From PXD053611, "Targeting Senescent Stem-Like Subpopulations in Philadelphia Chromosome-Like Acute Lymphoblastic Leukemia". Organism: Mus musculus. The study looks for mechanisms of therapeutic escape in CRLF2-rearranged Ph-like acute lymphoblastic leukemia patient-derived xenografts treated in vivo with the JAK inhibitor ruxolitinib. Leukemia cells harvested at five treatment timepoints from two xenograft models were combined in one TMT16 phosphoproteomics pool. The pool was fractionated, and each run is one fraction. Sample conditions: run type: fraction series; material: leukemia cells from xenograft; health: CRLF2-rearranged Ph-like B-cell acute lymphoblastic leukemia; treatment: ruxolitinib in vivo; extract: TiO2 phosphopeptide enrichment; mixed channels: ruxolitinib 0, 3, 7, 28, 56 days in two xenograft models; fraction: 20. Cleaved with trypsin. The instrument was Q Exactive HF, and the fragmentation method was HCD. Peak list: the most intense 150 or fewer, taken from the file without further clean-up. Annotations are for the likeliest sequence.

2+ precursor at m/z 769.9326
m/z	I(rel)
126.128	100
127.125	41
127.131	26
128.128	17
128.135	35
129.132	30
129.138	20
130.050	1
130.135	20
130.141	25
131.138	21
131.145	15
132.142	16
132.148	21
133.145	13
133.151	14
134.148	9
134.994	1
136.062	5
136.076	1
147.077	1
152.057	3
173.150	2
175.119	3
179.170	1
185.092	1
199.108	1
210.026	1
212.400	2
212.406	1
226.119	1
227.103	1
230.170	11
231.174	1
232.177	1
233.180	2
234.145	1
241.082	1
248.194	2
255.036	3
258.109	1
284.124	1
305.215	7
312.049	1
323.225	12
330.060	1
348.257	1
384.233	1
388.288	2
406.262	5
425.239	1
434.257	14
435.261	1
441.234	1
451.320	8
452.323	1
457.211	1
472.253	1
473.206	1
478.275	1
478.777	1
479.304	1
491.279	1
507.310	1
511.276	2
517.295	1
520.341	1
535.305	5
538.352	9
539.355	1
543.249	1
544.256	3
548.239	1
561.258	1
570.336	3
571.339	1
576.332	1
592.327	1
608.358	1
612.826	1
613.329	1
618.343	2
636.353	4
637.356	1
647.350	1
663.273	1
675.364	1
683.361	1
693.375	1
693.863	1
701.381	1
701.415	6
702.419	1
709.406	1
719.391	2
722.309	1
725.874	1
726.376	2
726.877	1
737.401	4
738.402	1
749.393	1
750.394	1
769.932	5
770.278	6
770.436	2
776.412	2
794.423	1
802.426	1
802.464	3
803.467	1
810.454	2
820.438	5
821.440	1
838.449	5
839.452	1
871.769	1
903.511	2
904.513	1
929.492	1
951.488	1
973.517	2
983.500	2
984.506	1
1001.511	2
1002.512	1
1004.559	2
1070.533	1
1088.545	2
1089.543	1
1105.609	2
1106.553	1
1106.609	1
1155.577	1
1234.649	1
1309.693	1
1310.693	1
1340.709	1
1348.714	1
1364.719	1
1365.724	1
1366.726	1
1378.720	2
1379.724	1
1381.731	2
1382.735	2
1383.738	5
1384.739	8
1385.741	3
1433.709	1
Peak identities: 451.320: y1; 538.352: y2; 701.415: y3; 802.464: y4; 903.511: y5; 1004.559: y6; 1105.609: y7; 434.257: b1; 535.305: b2; 636.353: b3; 737.401: b4; 838.449: b5; 1001.511: b6; 1088.545: b7; 520.341: y2-H2O; 517.295: b2-H2O; 618.343: b3-H2O; 719.391: b4-H2O; 820.438: b5-H2O; 983.500: b6-H2O; 1070.533: b7-H2O; 406.262: a1; 507.310: a2; 608.358: a3; 709.406: a4; 810.454: a5; 973.517: a6; 769.932: precursor++; 136.076: imm Y; 305.215: whole tag; 126.128: reporter ion; 127.125: reporter ion; 127.131: reporter ion; 128.128: reporter ion; 128.135: reporter ion; 129.132: reporter ion; 129.138: reporter ion; 130.135: reporter ion; 130.141: reporter ion; 131.138: reporter ion; 131.145: reporter ion; 132.142: reporter ion; 132.148: reporter ion; 133.145: reporter ion; 133.151: reporter ion; 134.148: reporter ion; 435.261: b1 isotope; 452.323: y1 isotope; 539.355: y2 isotope; 637.356: b3 isotope; 702.419: y3 isotope; 738.402: b4 isotope; 770.436: precursor++ isotope; 803.467: y4 isotope; 821.440: b5-H2O isotope; 839.452: b5 isotope; 904.513: y5 isotope; 984.506: b6-H2O isotope; 1002.512: b6 isotope; 1089.543: b7 isotope; 1106.609: y7 isotope
Top candidate: [+304.2071]-ETTTTYSK[+304.2071] 0.99
PTMs: a TMTpro tag on the N-terminus and a TMTpro tag on K8
Precursor error: +1.4 ppm
Cleavages seen: 7 of 7
Precursor neutral mass: 1537.851 Da